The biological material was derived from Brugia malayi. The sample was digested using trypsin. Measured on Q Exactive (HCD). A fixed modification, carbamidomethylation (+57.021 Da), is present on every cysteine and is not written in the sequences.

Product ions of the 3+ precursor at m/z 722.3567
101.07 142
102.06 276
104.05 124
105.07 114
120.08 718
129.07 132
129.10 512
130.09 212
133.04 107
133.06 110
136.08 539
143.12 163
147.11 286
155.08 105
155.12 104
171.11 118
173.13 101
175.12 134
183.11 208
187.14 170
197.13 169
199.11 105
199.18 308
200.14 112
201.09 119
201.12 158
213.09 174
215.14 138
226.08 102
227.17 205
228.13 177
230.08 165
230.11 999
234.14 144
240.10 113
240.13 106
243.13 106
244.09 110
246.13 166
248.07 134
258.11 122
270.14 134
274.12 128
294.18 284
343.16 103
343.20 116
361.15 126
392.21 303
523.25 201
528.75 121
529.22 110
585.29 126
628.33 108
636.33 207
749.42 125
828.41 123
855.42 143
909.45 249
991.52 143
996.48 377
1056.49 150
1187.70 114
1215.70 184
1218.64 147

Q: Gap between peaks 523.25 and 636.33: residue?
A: Between the peaks lies a gap of 113.08, matching leucine or isoleucine (L/I), for which the residue mass is 113.08.

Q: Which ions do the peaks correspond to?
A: [(120.08, "b(2)-18^2"), (129.10, "y(1)-18"), (996.48, "y(8)"), (147.11, "y(1)"), (294.18, "y(2)"), (102.06, "immonium E"), (909.45, "y(7)"), (130.09, "y(1)-17"), (636.33, "y(5)"), (523.25, "y(4)"), (1056.49, "b(9)"), (101.07, "immonium Q"), (585.29, "b(10)^2"), (361.15, "int. LSC"), (749.42, "y(6)"), (828.41, "b(7)"), (528.75, "b(9)^2"), (628.33, "b(5)"), (133.04, "immonium C(cam)"), (240.13, "b(2)-17"), (343.16, "int. IND")]

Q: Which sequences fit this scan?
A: KQELEAENNLSCLINDFK (99%)

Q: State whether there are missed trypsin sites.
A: 1, on the C-terminal side of K1.

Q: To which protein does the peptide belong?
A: Nuclear anchorage defective protein ANC-1, putative (Bm11366, A0A4E9FIL2), residues 2419 to 2436 (other genes whose proteins hold it: 1).

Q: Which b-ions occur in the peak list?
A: b5, b7, b9 and b10.